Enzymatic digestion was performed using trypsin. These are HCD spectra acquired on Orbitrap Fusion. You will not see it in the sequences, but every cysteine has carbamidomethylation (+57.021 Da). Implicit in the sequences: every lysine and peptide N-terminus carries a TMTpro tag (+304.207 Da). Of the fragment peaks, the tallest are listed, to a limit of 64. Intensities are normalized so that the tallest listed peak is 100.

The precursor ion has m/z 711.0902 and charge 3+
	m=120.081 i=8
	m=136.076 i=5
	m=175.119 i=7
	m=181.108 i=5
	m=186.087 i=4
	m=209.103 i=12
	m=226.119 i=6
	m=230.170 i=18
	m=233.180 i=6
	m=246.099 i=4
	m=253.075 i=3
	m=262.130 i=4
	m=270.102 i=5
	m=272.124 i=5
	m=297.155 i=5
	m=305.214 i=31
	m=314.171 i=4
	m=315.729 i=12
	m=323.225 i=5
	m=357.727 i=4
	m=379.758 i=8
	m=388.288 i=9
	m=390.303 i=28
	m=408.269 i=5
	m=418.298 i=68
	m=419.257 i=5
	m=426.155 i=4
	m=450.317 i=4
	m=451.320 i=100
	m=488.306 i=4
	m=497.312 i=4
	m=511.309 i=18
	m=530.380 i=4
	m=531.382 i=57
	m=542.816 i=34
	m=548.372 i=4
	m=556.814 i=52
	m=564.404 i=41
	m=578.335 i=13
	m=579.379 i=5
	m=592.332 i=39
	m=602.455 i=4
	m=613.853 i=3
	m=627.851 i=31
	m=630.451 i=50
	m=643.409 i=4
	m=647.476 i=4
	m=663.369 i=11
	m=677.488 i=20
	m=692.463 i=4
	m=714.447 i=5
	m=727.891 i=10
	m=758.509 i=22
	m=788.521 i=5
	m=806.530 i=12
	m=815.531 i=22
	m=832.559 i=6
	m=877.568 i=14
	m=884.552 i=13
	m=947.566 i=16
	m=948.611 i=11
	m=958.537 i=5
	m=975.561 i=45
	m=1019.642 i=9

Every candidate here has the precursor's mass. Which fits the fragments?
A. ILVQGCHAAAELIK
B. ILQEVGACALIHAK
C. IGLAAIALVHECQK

Answer: A (ILVQGCHAAAELIK). Matching b and y ions: 18 for A, 3 for B and 3 for C.

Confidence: 0.99
Fragment matches: {"int(HA-CO)": 181.108, "int(QG)": 186.087, "int(HA)": 209.103, "int(AAE)": 272.124, "intact tag": 305.214, "int(AEL)": 314.171, "a1": 390.303, "b1": 418.298, "int(GCHA)": 426.155, "y1": 451.320, "b2": 531.382, "b7^2+": 556.814, "y2": 564.404, "b8^2+": 592.332, "a3": 602.455, "b9^2+": 627.851, "b3": 630.451, "b10^2+": 663.369, "y3": 677.488, "b11^2+": 727.891, "b4": 758.509, "y4-H2O": 788.521, "y4": 806.530, "b5": 815.531, "y5": 877.568, "a6": 947.566, "y6": 948.611, "b6-NH3": 958.537, "b6": 975.561, "y7": 1019.642}